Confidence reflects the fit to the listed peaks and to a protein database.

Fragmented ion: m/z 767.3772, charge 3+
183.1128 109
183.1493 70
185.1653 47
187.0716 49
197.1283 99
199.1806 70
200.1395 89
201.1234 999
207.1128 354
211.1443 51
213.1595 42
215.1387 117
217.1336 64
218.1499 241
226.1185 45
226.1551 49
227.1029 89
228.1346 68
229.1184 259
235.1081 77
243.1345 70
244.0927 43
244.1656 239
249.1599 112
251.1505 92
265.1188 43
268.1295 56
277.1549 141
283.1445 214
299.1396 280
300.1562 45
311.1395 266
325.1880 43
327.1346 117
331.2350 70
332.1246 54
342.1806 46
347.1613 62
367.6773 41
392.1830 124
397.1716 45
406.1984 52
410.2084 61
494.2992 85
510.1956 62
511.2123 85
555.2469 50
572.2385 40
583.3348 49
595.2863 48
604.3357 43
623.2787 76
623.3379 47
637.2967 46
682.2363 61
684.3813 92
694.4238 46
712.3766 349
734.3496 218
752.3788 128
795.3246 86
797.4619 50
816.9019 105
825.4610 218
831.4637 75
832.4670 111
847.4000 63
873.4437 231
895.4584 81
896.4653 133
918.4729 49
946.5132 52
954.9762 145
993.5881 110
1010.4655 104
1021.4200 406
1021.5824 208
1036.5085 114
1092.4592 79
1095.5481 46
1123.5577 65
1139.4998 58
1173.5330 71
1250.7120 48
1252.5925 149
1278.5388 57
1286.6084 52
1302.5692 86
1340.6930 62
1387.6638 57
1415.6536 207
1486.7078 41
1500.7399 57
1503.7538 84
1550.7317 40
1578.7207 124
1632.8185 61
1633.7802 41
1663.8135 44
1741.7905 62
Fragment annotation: 200.14 (y2-H2O), 201.12 (a2), 218.15 (y2), 229.12 (b2), 331.24 (y3), 392.18 (b3), 406.20 (internal-YLE), 494.30 (y4), 555.25 (b4), 623.34 (y5), 752.38 (y12++), 816.90 (y13++), 873.44 (y14++), 954.98 (y15++), 1021.58 (y8-H2O), 1036.51 (y16++), 1340.69 (y11), 1503.75 (y12)
Candidates: {"DIYYLEYGEDRFIEYLAK": "firm, 99%"}
Modified residues: none | Formula: C109H154N22O33 | Calculated monoisotopic mass: 2299.1049 Da | Mass error: +2.1 ppm | Bonds covered: 10 of 17 | Species: Chlorobaculum tepidum

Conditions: The origin of the sample is Chlorobaculum tepidum TLS. Sample conditions: material: whole cell lysate; time: 40 hours post incubation. Enzyme: trypsin. The peptide ions were fragmented by HCD.